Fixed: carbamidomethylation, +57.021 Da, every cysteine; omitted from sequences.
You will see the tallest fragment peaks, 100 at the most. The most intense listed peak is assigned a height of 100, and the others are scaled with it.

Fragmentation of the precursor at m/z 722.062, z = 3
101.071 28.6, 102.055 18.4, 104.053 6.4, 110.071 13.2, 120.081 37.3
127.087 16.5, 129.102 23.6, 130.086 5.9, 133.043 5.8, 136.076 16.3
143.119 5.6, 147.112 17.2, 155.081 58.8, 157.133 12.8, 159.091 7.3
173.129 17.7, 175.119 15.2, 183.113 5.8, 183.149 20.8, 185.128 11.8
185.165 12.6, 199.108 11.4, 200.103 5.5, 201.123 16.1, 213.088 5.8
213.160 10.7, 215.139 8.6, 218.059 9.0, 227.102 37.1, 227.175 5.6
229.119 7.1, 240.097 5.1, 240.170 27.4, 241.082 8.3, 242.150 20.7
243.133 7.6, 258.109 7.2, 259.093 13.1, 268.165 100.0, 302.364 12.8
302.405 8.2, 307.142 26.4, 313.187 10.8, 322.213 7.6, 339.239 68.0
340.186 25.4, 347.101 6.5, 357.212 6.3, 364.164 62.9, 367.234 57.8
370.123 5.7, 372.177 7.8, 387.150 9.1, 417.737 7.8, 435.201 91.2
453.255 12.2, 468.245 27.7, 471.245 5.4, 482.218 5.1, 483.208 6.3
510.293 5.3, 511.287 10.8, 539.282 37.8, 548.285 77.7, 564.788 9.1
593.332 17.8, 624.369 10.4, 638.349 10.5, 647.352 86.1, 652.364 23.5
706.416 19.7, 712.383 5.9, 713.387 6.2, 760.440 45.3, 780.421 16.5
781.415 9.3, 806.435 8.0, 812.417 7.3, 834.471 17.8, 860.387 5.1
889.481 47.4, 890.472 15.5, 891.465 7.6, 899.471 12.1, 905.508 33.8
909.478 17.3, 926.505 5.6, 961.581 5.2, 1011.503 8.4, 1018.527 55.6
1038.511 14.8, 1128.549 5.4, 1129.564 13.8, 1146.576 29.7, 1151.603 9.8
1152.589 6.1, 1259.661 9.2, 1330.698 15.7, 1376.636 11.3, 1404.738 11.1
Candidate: GPIVPEIQALQEEIVIAGCK
Confidence: confident, 99%
Modifications: only the fixed ones; Backbone bonds with an ion: 17 of 19; Protein match: Teneurin-4 (Tenm4, Q3UHK6); Protein positions: 1041-1060; Order not fixed by the main ion series: G1-P2, P5-E6
Labelled peaks: Imm-Q at 101.07 | Imm-E at 102.06 | a(2) at 127.09 | y(1)-H2O at 129.10 | y(1)-NH3 at 130.09 | Imm-C(cam) at 133.04 | y(1) at 147.11 | b(2) at 155.08 | internal AL-CO at 157.13 | internal AL at 185.13 | internal IV-CO at 185.17 | internal PE-CO at 199.11 | internal QA at 200.10 | internal IV at 213.16 | internal EI-CO at 215.14 | internal GC at 218.06 | internal PE at 227.10 | internal QE-H2O at 240.10 | a(3) at 240.17 | internal EE-H2O at 241.08 | internal IQ at 242.15 | internal EI at 243.13 | internal QE at 258.11 | internal EE at 259.09 | b(3) at 268.17 | y(2) at 307.14 | internal IQA at 313.19 | a(4) at 339.24 | internal PEI at 340.19 | y(3) at 364.16 | b(4) at 367.23 | internal EEI at 372.18 | internal QEE at 387.15 | y(4) at 435.20 | internal PEIQ at 468.25 | internal EEIV at 471.25 | internal PEIQA at 539.28 | y(5) at 548.29 | y(10)-H2O 2+ at 564.79 | b(6) at 593.33 | y(6) at 647.35 | internal PEIQAL at 652.36 | b(7) at 706.42 | y(7) at 760.44 | b(8) at 834.47 | y(8) at 889.48 | y(16)-H2O 2+ at 890.47 | y(16) 2+ at 899.47 | b(9) at 905.51 | y(9) at 1018.53 | y(10)-NH3 at 1129.56 | y(10) at 1146.58 | y(11) at 1259.66 | y(12) at 1330.70 | b(13) at 1404.74

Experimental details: Organisms in this study: Mus musculus and Rattus norvegicus. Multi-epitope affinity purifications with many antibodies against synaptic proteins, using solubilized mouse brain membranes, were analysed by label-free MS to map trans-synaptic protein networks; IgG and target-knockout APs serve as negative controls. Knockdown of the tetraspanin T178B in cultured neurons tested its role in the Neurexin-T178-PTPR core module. The sample: material: brain membrane fraction; treatment: none (input membranes); method: Q Exactive HF-X, HCD top25. Protease: trypsin. Ions fragmented via HCD.